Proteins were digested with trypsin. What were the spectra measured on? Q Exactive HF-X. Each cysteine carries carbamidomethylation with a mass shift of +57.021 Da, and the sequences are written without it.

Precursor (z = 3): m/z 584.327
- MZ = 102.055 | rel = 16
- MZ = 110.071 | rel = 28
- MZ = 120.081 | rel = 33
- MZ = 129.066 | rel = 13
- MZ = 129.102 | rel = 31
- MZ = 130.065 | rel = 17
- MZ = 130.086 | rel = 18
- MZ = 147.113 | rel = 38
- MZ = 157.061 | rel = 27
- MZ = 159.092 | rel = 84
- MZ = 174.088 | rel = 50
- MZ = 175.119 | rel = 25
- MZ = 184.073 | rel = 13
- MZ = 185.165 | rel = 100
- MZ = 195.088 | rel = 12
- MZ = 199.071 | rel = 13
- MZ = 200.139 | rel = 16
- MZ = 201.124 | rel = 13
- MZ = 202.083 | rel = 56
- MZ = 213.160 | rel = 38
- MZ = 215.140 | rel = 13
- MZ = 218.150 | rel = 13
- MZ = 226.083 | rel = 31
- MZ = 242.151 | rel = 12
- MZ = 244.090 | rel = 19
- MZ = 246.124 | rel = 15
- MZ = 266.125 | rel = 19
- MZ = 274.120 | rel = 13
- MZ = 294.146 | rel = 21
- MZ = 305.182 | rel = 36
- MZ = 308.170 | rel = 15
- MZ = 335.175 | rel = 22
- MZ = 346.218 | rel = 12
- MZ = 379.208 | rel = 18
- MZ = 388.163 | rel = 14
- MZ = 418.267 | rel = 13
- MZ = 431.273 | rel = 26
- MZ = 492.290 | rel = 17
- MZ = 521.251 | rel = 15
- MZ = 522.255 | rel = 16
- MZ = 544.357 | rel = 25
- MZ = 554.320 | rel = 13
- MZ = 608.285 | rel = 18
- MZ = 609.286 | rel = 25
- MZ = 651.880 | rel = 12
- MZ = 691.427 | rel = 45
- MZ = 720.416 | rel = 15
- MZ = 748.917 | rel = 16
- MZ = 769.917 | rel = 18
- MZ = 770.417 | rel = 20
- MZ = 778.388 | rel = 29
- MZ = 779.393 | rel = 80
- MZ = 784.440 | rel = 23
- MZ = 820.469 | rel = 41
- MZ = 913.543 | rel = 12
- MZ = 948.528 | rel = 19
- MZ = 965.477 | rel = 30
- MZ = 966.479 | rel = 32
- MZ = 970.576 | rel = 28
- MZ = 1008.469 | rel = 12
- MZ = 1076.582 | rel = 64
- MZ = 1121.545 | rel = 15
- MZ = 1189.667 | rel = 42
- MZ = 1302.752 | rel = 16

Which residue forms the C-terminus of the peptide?
Lysine [K].

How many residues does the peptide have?
Residues: 16.

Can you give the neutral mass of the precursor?
The m/z less the proton mass (1.00728), all multiplied by 3, is 1749.959 Da.

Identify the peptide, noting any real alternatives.
VLASICHGPWVLISAK (confidence 0.99)

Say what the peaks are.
{"147.113": "y1", "218.150": "y2", "305.182": "y3", "418.267": "y4", "913.543": "y8", "970.576": "y9", "554.320": "y10++", "769.917": "y14++", "213.160": "b2", "129.102": "y1-H2O", "130.086": "y1-NH3", "200.139": "y2-H2O", "201.124": "y2-NH3", "185.165": "a2", "110.071": "imm. H", "159.092": "imm. W", "770.417": "y14++ M+1"}
Likely also present: NSWGLSWGMK, charge 2, m/z 583.28; its peaks: b2 202.083, y3 335.175, b3 388.163, y5 608.285, y7 778.388